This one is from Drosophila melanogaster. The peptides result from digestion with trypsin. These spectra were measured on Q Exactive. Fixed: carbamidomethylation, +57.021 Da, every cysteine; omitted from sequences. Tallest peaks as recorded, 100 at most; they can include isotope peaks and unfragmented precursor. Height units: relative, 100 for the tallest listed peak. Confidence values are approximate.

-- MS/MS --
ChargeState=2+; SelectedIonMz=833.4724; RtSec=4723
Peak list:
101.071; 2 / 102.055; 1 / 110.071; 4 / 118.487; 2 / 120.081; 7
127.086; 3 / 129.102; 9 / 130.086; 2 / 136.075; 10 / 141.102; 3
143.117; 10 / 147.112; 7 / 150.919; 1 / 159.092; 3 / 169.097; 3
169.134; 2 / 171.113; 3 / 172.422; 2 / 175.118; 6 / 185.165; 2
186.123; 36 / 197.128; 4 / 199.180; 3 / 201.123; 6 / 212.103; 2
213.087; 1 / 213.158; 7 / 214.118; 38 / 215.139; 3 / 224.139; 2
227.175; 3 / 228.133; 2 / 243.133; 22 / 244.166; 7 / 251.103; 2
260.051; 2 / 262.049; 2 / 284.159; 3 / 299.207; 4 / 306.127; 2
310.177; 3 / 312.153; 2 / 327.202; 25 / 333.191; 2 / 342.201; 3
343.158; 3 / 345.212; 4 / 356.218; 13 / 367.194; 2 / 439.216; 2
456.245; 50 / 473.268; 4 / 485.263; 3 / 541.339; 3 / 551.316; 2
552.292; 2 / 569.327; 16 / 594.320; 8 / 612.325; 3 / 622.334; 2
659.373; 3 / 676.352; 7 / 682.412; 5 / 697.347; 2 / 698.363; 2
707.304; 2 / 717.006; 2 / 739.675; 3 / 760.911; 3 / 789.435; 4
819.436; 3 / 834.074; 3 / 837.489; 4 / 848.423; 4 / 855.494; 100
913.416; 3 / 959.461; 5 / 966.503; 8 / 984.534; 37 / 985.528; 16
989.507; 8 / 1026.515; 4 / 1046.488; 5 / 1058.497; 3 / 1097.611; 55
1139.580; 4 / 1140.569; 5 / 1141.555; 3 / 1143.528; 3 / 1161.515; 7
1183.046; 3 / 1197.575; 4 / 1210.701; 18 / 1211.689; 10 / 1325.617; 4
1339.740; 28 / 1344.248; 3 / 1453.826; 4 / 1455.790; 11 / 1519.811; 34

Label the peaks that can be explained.
  147.112 y1
  244.166 y2
  345.212 y3
  473.268 y4
  659.373 y6
  855.494 y8
  984.534 y9
  1097.611 y10
  1210.701 y11
  1339.740 y12
  214.118 b2
  327.202 b3
  456.245 b4
  569.327 b5
  682.412 b6
  129.102 y1-H2O
  130.086 y1-NH3
  837.489 y8-H2O
  310.177 b3-NH3
  439.216 b4-NH3
  551.316 b5-H2O
  186.123 a2
  299.207 a3
  169.134 internal PV-CO
  185.165 internal VL-CO
  197.128 internal PV
  199.180 internal IL-CO
  213.158 internal VL
  215.139 internal LE-CO
  227.175 internal IL
  228.133 internal VQ
  243.133 internal LE
  284.159 internal PVS
  342.201 internal VLE
  356.218 internal LEI
  485.263 internal EILE
  101.071 Imm-Q
  102.055 Imm-E

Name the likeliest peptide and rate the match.
NVLEILEPVSVQTPK
Reliability: 99%

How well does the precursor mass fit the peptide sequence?
The computed m/z is 833.4747; the error is therefore -2.8 ppm.

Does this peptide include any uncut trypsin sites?
There are none.